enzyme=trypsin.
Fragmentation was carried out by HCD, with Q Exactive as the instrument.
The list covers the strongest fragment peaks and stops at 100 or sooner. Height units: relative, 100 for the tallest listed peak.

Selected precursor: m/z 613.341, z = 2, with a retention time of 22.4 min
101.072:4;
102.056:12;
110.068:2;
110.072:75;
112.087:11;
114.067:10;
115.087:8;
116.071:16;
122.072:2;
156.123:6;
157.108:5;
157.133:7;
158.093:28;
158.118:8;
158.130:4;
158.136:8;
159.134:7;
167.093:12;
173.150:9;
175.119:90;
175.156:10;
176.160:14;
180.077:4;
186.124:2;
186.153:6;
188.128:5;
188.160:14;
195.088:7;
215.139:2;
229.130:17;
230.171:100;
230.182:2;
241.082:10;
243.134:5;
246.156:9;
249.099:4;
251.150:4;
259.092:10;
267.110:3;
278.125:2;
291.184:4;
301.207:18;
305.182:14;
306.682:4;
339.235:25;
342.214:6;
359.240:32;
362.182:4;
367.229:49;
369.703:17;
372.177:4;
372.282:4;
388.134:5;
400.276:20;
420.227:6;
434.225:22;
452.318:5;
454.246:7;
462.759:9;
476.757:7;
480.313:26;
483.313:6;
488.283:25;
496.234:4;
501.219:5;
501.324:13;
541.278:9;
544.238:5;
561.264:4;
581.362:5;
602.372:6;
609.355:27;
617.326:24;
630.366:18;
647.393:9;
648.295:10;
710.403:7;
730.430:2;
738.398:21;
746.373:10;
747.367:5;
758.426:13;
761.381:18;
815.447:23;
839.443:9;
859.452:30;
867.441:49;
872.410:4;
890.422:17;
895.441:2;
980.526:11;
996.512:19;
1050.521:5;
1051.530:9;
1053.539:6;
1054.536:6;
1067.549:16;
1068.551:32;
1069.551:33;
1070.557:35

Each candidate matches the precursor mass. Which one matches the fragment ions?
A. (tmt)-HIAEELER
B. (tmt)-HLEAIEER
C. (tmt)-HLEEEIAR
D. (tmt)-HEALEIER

It's C: (tmt)-HLEEEIAR. b and y ions with a match: 5 for A, 7 for B, 15 for C and 3 for D.

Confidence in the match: 0.99
Annotated peaks:
mz,ion
102.056,imm(E)
110.072,imm(H)
112.087,imm(R-NH3)
157.108,y1-H2O
158.093,y1-NH3
175.119,y1
215.139,LE-CO internal
229.130,y2-NH3
230.171,cleaved tag
241.082,EE-H2O internal
243.134,LE internal
246.156,y2
259.092,EE internal
339.235,a1
342.214,y3-NH3
359.240,y3
367.229,b1
369.703,b4++
372.177,LEE internal
388.134,EEE internal
434.225,b5++
452.318,a2
480.313,b2
488.283,y4
501.219,LEEE internal
581.362,a3
609.355,b3
617.326,y5
710.403,a4
738.398,b4
746.373,y6
839.443,a5
859.452,y7
867.441,b5
980.526,b6